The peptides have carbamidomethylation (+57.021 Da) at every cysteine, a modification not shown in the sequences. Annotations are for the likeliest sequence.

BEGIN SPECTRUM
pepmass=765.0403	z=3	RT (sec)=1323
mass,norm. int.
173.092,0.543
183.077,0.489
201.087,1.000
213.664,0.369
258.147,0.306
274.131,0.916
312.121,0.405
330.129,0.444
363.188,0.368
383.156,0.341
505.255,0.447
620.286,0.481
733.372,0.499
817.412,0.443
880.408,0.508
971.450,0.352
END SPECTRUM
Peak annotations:
y3 363.188
y6 620.286
y7 733.372
y8 880.408
b2 201.087
b3 330.129
y2-H2O 258.147
b2-H2O 183.077
b3-H2O 312.121
b4-H2O 383.156
a2 173.092
First choice: EAEAQGKGAASLDGKM(+15.99)IDAASEK
Est. probability: 0.90
PTMs: oxidation on M16 | Calculated monoisotopic mass: 2292.0904 Da | Precursor error: +3.8 ppm | Share of listed intensity explained: 68% | Bonds covered: 6 of 22 | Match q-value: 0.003 | Measured neutral mass: 2292.099 Da | Residues the ladder does not order: E1-A2, A4-K15, D18-A20, S21-K23

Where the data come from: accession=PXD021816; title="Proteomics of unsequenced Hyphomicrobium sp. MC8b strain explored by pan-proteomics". Sample species: Hyphomicrobium sp. MC8b. Experimental condition: strain: MC8b; material: cells; medium: mineral minimal medium; time: exponential phase; genome: PRJEB40967. The digesting enzyme was trypsin. Recorded on Q Exactive HF.